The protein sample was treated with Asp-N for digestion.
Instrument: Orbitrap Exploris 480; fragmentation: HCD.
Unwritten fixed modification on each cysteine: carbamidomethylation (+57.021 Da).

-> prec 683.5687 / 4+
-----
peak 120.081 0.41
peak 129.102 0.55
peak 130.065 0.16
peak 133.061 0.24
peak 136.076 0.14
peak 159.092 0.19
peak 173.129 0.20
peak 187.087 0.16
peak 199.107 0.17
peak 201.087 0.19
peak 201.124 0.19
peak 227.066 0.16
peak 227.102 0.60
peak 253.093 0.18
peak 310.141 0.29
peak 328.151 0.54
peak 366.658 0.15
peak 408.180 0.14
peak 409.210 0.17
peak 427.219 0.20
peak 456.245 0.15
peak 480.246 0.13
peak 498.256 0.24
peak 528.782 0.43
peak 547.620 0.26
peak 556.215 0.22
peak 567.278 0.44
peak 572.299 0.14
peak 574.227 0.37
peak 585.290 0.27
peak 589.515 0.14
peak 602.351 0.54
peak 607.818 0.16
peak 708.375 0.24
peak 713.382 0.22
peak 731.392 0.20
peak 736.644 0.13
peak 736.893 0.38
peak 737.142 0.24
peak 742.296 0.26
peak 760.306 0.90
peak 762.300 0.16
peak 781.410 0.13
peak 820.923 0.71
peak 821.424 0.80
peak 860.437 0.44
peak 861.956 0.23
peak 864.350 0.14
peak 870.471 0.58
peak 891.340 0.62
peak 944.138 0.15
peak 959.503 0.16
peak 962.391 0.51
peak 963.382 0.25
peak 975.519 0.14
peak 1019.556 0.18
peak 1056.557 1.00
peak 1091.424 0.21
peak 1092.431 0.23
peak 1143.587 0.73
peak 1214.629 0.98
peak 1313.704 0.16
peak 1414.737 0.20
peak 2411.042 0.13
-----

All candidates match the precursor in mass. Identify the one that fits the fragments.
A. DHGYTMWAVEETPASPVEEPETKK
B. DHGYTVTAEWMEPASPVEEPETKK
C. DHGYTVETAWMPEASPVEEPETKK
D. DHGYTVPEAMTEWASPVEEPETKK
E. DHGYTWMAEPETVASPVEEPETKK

Which one? E, DHGYTWMAEPETVASPVEEPETKK. Totals of matched b and y ions: 14 for A, 12 for B, 12 for C, 12 for D and 20 for E.

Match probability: 0.99
Fragment annotation:
129.10: y1-18
136.08: Imm-Y
159.09: Imm-W
173.13: int TV-28
199.11: int EP-28
201.09: int AE
201.12: int TV
227.10: int EP
253.09: b2
310.14: int PET-18
328.15: int PET
427.22: int PETV
456.25: int PETK
498.26: int PETVA
528.78: y9^2
547.62: y15^3
556.22: b5-18
572.30: y10^2
574.23: b5
585.29: int PETVAS
602.35: y5
607.82: y11^2
713.38: y6-18
731.39: y6
742.30: b6-18
760.31: b6
820.92: y15^2
821.42: y15^2 isotope
860.44: y7
891.34: b7
959.50: y8
962.39: b8
1056.56: y9
1091.42: b9
1092.43: b9 isotope
1143.59: y10
1214.63: y11
1313.70: y12
1414.74: y13